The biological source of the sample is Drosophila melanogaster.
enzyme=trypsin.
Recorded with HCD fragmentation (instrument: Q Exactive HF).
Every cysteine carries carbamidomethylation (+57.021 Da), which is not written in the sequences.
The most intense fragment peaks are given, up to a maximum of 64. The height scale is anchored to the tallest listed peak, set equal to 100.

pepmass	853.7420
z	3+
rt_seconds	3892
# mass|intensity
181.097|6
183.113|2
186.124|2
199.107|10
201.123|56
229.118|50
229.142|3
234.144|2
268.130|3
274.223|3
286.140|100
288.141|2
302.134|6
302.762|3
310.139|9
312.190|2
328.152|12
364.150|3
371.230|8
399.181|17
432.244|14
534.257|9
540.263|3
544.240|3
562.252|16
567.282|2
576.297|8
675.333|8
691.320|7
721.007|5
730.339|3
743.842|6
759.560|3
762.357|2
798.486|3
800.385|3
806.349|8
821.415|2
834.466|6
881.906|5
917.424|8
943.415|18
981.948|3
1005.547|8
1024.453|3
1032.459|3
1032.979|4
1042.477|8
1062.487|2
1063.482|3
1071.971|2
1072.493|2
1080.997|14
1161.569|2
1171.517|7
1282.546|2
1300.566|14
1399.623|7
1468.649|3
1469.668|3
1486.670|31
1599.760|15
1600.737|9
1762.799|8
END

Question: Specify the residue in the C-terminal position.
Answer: K (lysine).

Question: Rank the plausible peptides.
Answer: DLGLPTEAYISVEEVHDDGSPTSK (0.99)

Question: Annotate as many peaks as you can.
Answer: internal PT-H2O = 181.097 | internal PT = 199.107 | a2+ = 201.123 | b2+ = 229.118 | y2+ = 234.144 | b3-H2O+ = 268.130 | b3+ = 286.140 | internal TEA = 302.134 | internal PTE-H2O = 310.139 | internal LPT = 312.190 | internal PTE = 328.152 | internal EAY = 364.150 | y4+ = 432.244 | internal PTEAY = 562.252 | y6+ = 576.297 | internal PTEAYI = 675.333 | y7+ = 691.320 | y14++ = 743.842 | y15++ = 800.385 | y8+ = 806.349 | y16++ = 881.906 | y17++ = 917.424 | y9+ = 943.415 | y18++ = 981.948 | y10-H2O+ = 1024.453 | y19++ = 1032.459 | y10+ = 1042.477 | y20-NH3++ = 1072.493 | y20++ = 1080.997 | y11+ = 1171.517 | y12-H2O+ = 1282.546 | y12+ = 1300.566 | y13+ = 1399.623 | y14-H2O+ = 1468.649 | y14+ = 1486.670 | y15+ = 1599.760 | y16+ = 1762.799

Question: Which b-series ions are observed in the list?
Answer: b2 and b3.

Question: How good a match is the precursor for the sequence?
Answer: Referenced to the computed m/z of 853.7414, the error is +0.7 ppm.

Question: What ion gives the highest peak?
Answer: m/z 286.140 is labelled b3+, which refers to the first 3 residues (DLG), charge 1+.